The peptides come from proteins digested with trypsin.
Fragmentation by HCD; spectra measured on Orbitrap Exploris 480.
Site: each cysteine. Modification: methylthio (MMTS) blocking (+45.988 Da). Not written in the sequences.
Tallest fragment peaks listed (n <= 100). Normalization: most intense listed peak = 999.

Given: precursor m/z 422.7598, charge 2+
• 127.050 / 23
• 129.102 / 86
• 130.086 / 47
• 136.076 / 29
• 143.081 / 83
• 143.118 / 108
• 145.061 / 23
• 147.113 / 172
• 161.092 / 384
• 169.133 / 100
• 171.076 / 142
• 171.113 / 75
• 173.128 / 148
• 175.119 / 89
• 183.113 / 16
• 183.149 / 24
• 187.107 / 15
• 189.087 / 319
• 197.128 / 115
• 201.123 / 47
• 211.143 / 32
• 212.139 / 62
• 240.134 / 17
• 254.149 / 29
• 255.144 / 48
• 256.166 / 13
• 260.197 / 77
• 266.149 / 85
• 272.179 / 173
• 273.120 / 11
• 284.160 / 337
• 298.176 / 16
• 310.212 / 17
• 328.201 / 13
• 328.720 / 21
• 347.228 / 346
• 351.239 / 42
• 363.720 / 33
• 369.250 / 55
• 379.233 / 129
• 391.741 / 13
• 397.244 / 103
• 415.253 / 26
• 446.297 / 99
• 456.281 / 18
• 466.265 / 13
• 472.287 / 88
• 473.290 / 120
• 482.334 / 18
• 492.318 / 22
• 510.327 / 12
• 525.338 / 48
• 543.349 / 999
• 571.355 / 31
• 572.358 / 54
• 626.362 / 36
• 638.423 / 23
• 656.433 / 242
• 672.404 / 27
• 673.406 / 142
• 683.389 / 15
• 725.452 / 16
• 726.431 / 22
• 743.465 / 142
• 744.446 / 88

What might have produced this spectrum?
TSLPVSLK
Match confidence: near certain, 99%

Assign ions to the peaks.
129.102 [y(1)-18], 130.086 [y(1)-17], 147.113 [y(1)], 161.092 [a(2)], 169.133 [internal PV-28], 171.076 [b(2)-18], 173.128 [internal SL-28], 183.113 [internal SL-18], 183.149 [internal LP-28], 187.107 [internal VS], 189.087 [b(2)], 197.128 [internal PV], 201.123 [internal SL], 211.143 [internal LP], 260.197 [y(2)], 272.179 [y(5)(2+)], 284.160 [b(3)-18], 298.176 [internal SLP], 310.212 [internal LPV], 328.720 [y(6)(2+)], 347.228 [y(3)], 363.720 [y(7)-17(2+)], 397.244 [internal SLPV], 446.297 [y(4)], 525.338 [y(5)-18], 543.349 [y(5)], 638.423 [y(6)-18], 656.433 [y(6)], 725.452 [y(7)-18], 743.465 [y(7)]

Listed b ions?
b2.

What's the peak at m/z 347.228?
The signal at m/z 347.228 corresponds to y(3), namely the last 3 residues (SLK), charge 1+.

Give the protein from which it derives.
Uncharacterized protein (Mp_6g00580, A0AAF6BM42), residues 702 to 709; number of other genes with the same peptide: 1.